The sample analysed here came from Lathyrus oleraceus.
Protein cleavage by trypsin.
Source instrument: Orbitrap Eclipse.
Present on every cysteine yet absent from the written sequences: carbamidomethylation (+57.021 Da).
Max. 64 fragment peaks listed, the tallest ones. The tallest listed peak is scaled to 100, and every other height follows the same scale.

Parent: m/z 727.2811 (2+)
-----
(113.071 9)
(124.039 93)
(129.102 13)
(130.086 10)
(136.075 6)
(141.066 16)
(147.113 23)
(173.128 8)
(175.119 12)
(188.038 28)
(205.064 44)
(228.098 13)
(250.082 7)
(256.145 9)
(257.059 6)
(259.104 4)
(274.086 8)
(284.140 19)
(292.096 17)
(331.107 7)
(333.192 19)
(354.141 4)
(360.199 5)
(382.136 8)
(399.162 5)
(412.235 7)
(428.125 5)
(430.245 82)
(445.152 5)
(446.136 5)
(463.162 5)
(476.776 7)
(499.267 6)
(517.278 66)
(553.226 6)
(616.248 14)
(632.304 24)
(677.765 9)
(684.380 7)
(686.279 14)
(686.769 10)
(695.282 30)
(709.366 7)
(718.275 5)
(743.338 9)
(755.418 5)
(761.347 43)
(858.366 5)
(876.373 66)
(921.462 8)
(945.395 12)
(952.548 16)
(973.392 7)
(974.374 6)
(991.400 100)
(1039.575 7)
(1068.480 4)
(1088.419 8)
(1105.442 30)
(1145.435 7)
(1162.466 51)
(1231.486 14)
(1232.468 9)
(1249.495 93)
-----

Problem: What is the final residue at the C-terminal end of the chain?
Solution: Lysine, written K.

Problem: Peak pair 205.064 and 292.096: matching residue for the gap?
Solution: Delta = 87.032; match: serine (S) (residue mass 87.032).

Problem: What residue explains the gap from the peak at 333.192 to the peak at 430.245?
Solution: The gap is 97.053, which matches proline (P), residue mass 97.053.

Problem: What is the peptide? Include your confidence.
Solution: GM(+15.99)SGNN(+0.98)DEDSPWK (confidence 99%)

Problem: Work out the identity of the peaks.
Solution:
m/z 129.102: y1-H2O
m/z 130.086: y1-NH3
m/z 141.066: b2-CH4SO
m/z 147.113: y1
m/z 205.064: b2
m/z 228.098: b3-CH4SO
m/z 256.145: PW-CO internal
m/z 259.104: SGN internal
m/z 274.086: b3-H2O
m/z 284.140: PW internal
m/z 292.096: b3
m/z 331.107: b4-H2O
m/z 333.192: y2
m/z 399.162: b5-CH4SO
m/z 412.235: y3-H2O
m/z 430.245: y3
m/z 445.152: b5-H2O
m/z 446.136: b5-NH3
m/z 463.162: b5
m/z 499.267: y4-H2O
m/z 517.278: y4
m/z 553.226: y9++
m/z 616.248: y11-H2O++
m/z 632.304: y5
m/z 695.282: precursor-CH4SO++
m/z 718.275: precursor-H2O++
m/z 743.338: y6-H2O
m/z 761.347: y6
m/z 858.366: y7-H2O
m/z 876.373: y7
m/z 973.392: y8-H2O
m/z 974.374: y8-NH3
m/z 991.400: y8
m/z 1088.419: y9-NH3
m/z 1105.442: y9
m/z 1145.435: y10-NH3
m/z 1162.466: y10
m/z 1231.486: y11-H2O
m/z 1232.468: y11-NH3
m/z 1249.495: y11